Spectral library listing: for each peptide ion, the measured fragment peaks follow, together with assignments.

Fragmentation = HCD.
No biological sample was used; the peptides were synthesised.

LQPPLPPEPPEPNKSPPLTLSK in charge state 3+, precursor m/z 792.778
129.102[16] <y(1)-H2O>
131.118[26]
147.113[8] <y(1)>
183.149[9] <internal-PL-CO>
187.144[12] <internal-LT-CO>
195.113[11] <internal-PP>
208.096[7]
211.144[10] <internal-PL>
212.103[9] <internal-PN>
215.139[6] <internal-LT>
225.123[18] <b(2)-NH3>
234.145[16] <y(2)>
242.150[44] <b(2)>
308.197[40] <internal-PPL>
323.171[10] <internal-QPP>
324.154[19] <internal-PPE>
340.198[12] <internal-PNK>
347.229[6] <y(3)>
364.703[5]
378.235[7] <y(7)++>
405.250[8] <internal-PPLP>
427.229[5] <internal-PNKS>
448.278[10] <y(4)>
485.799[5] <y(9)++>
582.840[5] <y(11)-NH3++>
591.348[35] <y(11)++>
603.351[7]
604.342[5]
610.001[21]
619.310[7]
631.345[51] <internal-PPLPPE>
647.300[12] <internal-PPEPPE>
658.417[9] <y(6)>
681.858[9]
682.358[9]
690.862[14]
706.397[8]
706.725[16]
712.398[100] <y(20)+++>
728.397[6]
752.923[39] <y(14)++>
755.467[71] <y(7)>
842.499[35] <y(8)>
844.477[5]
865.971[9] <y(16)++>
886.480[5]
895.484[6]
905.494[6] <y(17)-H2O++>
905.995[8] <y(17)-H2O++ 13C>
914.497[88] <y(17)++>
926.498[6]
930.957[9]
954.494[53]
970.597[6] <y(9)>
971.554[8]
1019.566[8] <y(19)++>
1031.013[5]
1068.092[49] <y(20)++>
1081.540[8]
1165.588[8]
1181.686[10] <y(11)>
1380.711[5]
1504.837[7] <y(14)>
1505.841[7] <y(14) 13C>
Confidence: high, 99%

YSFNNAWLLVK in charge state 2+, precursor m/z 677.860
112.815[4]
117.453[4]
118.558[4]
120.080[29] <imm(F)>
128.265[4]
130.086[4] <y(1)-NH3>
134.639[4]
136.075[47] <imm(Y)>
147.112[67] <y(1)>
223.107[25] <a(2)>
229.269[8]
236.125[8]
243.937[7]
246.181[47] <y(2)>
251.101[56] <b(2)>
315.993[8]
359.264[39] <y(3)>
359.654[7]
380.159[37] <b(3)-H2O>
408.333[7]
459.409[8]
472.349[30] <y(4)>
485.976[8]
496.284[7]
512.217[11] <b(4)>
513.293[10]
538.976[8]
552.813[71] <y(9)++>
596.329[33] <y(10)++>
609.230[16] <b(5)-NH3>
610.765[10]
626.240[8]
628.799[9]
638.540[8]
645.808[8]
655.361[10]
658.425[55] <y(5)>
660.346[13]
660.841[18]
668.320[24]
668.854[95] <parent-H2O++>
669.351[100] <parent-NH3++>
671.983[12]
680.269[21] <b(6)-NH3>
729.470[26] <y(6)>
826.330[8]
843.509[43] <y(7)>
858.444[8]
866.334[12] <b(7)-NH3>
897.481[18]
957.268[7]
957.546[95] <y(8)>
962.397[9]
996.440[15] <b(8)>
997.916[8]
1092.514[12] <b(9)-NH3>
1104.618[84] <y(9)>
1109.535[15] <b(9)>
1191.650[44] <y(10)>
1192.634[12]
1208.613[22] <b(10)>
Confidence: high, 99%

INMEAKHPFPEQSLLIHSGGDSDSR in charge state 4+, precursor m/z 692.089
110.071[52] <imm(H)>
120.081[16] <imm(F)>
129.102[26]
136.076[8]
147.112[8]
175.119[14] <y(1)>
183.113[15]
183.149[11]
199.107[10] <internal-PE-CO>
200.139[13] <a(2)>
203.118[9]
211.108[12] <b(2)-NH3>
217.133[27]
227.102[16] <internal-PE>
228.134[41] <b(2)>
231.124[28]
235.118[8] <internal-HP>
245.127[13] <y(2)-NH3>
262.151[100] <y(2)>
267.115[16]
355.160[22] <internal-PEQ>
375.132[7] <internal-NME>
450.179[8] <y(9)-H2O++>
459.188[28] <y(9)++>
464.212[21] <y(4)>
520.770[22]
555.274[9] <internal-PEQSL>
566.605[12] <y(16)+++>
579.269[15]
606.309[15]
650.334[7]
656.220[8]
668.364[11] <internal-PEQSLL>
672.326[7] <y(13)++>
676.084[7]
676.337[12]
683.340[8]
694.306[11]
728.350[9]
736.363[8] <y(14)++>
746.362[7] <b(13)-H2O++>
752.380[9]
780.309[69] <y(8)>
781.300[18]
784.882[12]
789.381[11]
800.885[8] <y(15)++>
803.396[7] <b(14)-NH3++>
806.396[33] <b(7)-H2O>
808.386[7]
812.415[8]
824.076[13]
824.408[24] <b(7)>
840.406[8] <y(16)-H2O++>
840.896[7] <y(16)-NH3++>
841.428[21]
849.404[39] <y(16)++>
873.433[7]
909.956[17]
917.369[58] <y(9)>
922.949[7] <y(17)++>
971.475[20] <y(18)++>
1030.454[23] <y(10)>
1143.531[14] <y(11)>
Confidence: high, 99%

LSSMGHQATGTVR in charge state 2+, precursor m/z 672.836
147.402[13]
147.408[11]
147.414[14]
147.425[15]
147.438[8]
170.014[11]
171.763[10]
183.673[6]
206.955[6]
215.685[11]
223.509[10]
224.427[10]
225.120[9]
248.587[6]
257.568[13]
262.413[9]
271.287[10]
323.102[11]
383.142[9]
409.505[10]
430.429[10]
432.260[12] <y(4)>
435.232[25] <y(8)++>
454.359[11]
463.742[31] <y(9)++>
512.839[9]
529.262[21] <y(10)++>
533.303[20] <y(5)>
553.019[11]
572.778[93] <y(11)++>
577.822[13]
579.095[10]
595.457[10]
604.338[40] <y(6)>
607.701[10]
613.115[10]
613.276[15] <b(6)>
616.294[74] <y(12)++>
621.009[11]
626.274[13]
631.324[13]
636.602[11]
654.827[23]
663.701[11]
663.833[100] <parent-H2O++>
732.397[37] <y(7)>
741.330[26] <b(7)>
789.527[12]
799.790[10]
801.532[10]
869.452[18] <y(8)>
895.412[14] <b(9)-H2O>
912.667[11]
917.717[12]
926.479[36] <y(9)>
941.296[10]
1018.804[10]
1056.589[10]
1088.997[12]
1106.546[10]
1144.545[19] <y(11)>
1197.718[12]
1234.032[11]
1297.365[10]
Confidence: high, 99%

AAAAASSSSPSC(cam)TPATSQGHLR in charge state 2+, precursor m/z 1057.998
143.081[6] <b(2)>
169.096[4] <internal-PA>
175.117[8] <y(1)>
214.119[22] <b(3)>
240.132[6]
257.159[7] <a(4)>
283.138[4]
285.156[29] <b(4)>
288.202[6] <y(2)>
299.133[4]
311.169[8]
328.195[6] <a(5)>
354.177[12]
356.193[17] <b(5)>
370.171[7]
372.184[6]
398.203[4]
424.186[4]
425.212[9] <b(6)-H2O>
441.206[13]
443.221[6] <b(6)>
457.206[3]
471.291[9]
482.281[8] <y(4)>
512.250[11] <b(7)-H2O>
581.266[6]
597.263[4]
599.275[5] <b(8)-H2O>
610.343[6] <y(5)>
615.282[3]
617.291[4] <b(8)>
668.299[7]
686.307[5] <b(9)-H2O>
697.381[14] <y(6)>
698.374[4]
704.329[3] <b(9)>
706.340[13] <y(13)++>
749.859[5] <y(14)++>
798.425[9] <y(7)>
869.452[4] <y(8)>
880.400[6] <y(17)++>
915.901[5]
916.444[4]
951.444[4] <y(19)++>
966.511[60] <y(9)>
987.468[4]
1039.972[4]
1040.482[6]
1048.990[8] <parent-H2O++>
1049.497[12] <parent-NH3++>
1067.561[20] <y(10)>
1227.580[10] <y(11)>
1228.613[6]
1314.631[11] <y(12)>
1394.665[4] <y(13)-NH3>
1411.673[100] <y(13)>
1498.702[27] <y(14)>
1499.735[12]
1585.740[21] <y(15)>
1672.771[15] <y(16)>
1742.784[4] <y(17)-NH3>
1759.785[18] <y(17)>
1830.851[6] <y(18)>
1847.982[4]
Confidence: high, 99%